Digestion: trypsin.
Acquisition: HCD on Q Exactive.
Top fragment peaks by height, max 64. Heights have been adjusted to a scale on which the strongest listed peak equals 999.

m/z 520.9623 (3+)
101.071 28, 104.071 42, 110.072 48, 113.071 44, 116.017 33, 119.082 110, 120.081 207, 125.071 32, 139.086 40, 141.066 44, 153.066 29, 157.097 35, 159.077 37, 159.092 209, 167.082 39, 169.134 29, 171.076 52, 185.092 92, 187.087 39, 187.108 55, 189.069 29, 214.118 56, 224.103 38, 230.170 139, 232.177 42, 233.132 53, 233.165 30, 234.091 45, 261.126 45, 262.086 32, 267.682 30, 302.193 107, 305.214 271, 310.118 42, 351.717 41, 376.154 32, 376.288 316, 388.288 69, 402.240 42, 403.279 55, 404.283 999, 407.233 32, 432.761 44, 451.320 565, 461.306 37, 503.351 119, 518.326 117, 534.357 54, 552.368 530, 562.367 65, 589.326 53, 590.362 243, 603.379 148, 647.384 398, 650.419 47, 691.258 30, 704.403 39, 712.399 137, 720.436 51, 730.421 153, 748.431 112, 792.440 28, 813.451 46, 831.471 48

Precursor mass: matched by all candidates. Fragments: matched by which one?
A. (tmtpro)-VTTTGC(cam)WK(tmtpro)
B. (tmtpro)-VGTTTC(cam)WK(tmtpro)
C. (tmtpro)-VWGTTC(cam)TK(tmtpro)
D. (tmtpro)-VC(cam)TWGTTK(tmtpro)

The answer is C.

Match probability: 0.99
Peak assignments: int GT-H2O (141.066); int GT (159.077); W immonium (159.092); int TC(cam)-CO (234.091); int TC(cam) (262.086); y2-H2O^2 (267.682); tag ion (305.214); a1 (376.288); b1 (404.283); y1 (451.320); y2-H2O (534.357); y2 (552.368); a2 (562.367); b2 (590.362); b3 (647.384); y3 (712.399); a4 (720.436); b4-H2O (730.421); b4 (748.431); y4 (813.451); b5-H2O (831.471)